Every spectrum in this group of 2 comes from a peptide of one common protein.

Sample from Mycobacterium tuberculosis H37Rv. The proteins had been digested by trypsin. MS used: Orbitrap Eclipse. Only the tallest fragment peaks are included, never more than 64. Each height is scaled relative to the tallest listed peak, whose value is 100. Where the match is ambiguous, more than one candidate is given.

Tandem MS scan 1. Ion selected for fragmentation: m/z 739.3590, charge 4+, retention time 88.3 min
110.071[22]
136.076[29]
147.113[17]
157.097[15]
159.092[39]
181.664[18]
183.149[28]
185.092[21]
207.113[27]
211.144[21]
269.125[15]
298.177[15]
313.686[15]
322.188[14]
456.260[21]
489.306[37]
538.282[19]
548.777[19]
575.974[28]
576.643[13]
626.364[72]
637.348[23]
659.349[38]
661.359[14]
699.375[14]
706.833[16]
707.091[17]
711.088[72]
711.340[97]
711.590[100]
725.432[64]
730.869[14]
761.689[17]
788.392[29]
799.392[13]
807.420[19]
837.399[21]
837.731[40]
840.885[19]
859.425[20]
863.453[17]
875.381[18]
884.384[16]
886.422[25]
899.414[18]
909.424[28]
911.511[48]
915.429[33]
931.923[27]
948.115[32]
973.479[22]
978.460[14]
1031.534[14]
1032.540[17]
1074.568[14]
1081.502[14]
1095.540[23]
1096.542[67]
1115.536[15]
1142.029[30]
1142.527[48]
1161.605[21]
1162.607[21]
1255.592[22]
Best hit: IPSFGGIGAAEHHSDSTESYWVHTAGLK
Confidence: 0.99
Peak assignments:
147.113 y1
489.306 y5
626.364 y6
313.686 y6^2
725.432 y7
911.511 y8
456.260 y8^2
1074.568 y9
1161.605 y10
909.424 y16^2
1142.029 y21^2
761.689 y21^3
1255.592 y24^2
837.399 y24^3
886.422 y25^3
915.429 y26^3
711.088 y27^4
211.144 b2
298.177 b3
730.869 y13-H2O^2
931.923 b19-H2O^2
183.149 a2
157.097 int. PS-CO
185.092 int. PS
110.071 imm(H)
136.076 imm(Y)
159.092 imm(W)
711.340 y27^4 isotope
711.590 y27^4 2nd isotope
837.731 y24^3 isotope
1142.527 y21^2 isotope
1162.607 y10 isotope

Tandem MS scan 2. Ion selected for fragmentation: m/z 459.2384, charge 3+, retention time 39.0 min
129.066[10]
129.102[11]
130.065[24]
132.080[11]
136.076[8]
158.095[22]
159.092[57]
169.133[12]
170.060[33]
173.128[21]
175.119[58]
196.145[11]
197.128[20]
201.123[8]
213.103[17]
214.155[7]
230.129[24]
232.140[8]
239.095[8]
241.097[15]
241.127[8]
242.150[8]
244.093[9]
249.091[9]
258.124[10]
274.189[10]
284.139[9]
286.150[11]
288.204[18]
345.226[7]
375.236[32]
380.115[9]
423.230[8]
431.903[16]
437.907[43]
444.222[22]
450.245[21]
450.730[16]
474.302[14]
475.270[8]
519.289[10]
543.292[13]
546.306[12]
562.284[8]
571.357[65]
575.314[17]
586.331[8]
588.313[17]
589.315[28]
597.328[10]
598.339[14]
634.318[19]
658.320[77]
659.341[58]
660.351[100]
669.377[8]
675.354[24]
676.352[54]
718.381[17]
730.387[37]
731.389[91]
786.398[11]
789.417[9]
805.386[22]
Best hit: TRGEVDM(+15.99)PVTVR
Confidence: 0.99
Peak assignments:
175.119 y1
274.189 y2
375.236 y3
474.302 y4
571.357 y5
718.381 y6
158.095 b3^2
444.222 b4
543.292 b5
658.320 b6
241.127 b2-NH3
437.907 prec-CH4SO^3

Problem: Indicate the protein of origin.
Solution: 3-methyl-2-oxobutanoate dehydrogenase subunit beta (bkdB, P9WIS1).

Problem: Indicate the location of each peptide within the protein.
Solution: TRGEVDMPVTVR (127-138), IPSFGGIGAAEHHSDSTESYWVHTAGLK (139-166).

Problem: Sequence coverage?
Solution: The peptides include 40 of the 348 residues of the protein (11%).